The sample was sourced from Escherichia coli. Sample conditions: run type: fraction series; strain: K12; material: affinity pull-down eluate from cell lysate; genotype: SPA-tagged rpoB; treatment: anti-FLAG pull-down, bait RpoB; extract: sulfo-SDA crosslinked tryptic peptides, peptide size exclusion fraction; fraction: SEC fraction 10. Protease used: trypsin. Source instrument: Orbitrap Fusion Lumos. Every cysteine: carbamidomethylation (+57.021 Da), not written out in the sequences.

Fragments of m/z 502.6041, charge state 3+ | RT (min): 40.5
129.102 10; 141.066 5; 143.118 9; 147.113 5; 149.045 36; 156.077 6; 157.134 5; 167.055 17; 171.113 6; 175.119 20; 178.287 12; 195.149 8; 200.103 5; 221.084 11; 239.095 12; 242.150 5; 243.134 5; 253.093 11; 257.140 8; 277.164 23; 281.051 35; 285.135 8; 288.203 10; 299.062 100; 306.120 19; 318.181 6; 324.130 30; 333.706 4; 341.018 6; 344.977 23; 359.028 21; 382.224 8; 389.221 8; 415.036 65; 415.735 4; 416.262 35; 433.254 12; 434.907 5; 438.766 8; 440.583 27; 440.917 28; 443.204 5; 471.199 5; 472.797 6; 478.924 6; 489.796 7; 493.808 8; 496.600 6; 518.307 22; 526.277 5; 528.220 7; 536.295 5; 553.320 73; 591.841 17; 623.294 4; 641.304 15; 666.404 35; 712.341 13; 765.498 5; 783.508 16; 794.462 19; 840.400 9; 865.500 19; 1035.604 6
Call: ADHFGLAQLHQLR
How sure: almost certain, 99%
Chemical formula: C67H104N22O18
Matched intensity: 55%
Bonds covered: 12 of 12
Protein match: Transcription-repair-coupling factor (mfd, P30958)
Organism: Escherichia coli
Residues the ladder does not order: none
Assigned peaks:
143.118 GL-CO internal
171.113 GL internal
175.119 y1
200.103 AQ internal
242.150 QL internal
253.093 DH internal
257.140 HF-CO internal
277.164 y4++
285.135 HF internal
288.203 y2
306.120 b3-H2O
318.181 FGL internal
324.130 b3
333.706 y5++
389.221 y6-NH3++
416.262 y3
433.254 y7++
440.583 y11+++
440.917 y11+++ isotope
443.204 a4
471.199 b4
478.924 y12+++
489.796 y8++
496.600 prec-H2O+++
518.307 y9++
528.220 b5
536.295 y4-NH3
553.320 y4
591.841 y10++
623.294 b6-H2O
641.304 b6
666.404 y5
712.341 b7
794.462 y6
840.400 b8
865.500 y7
1035.604 y9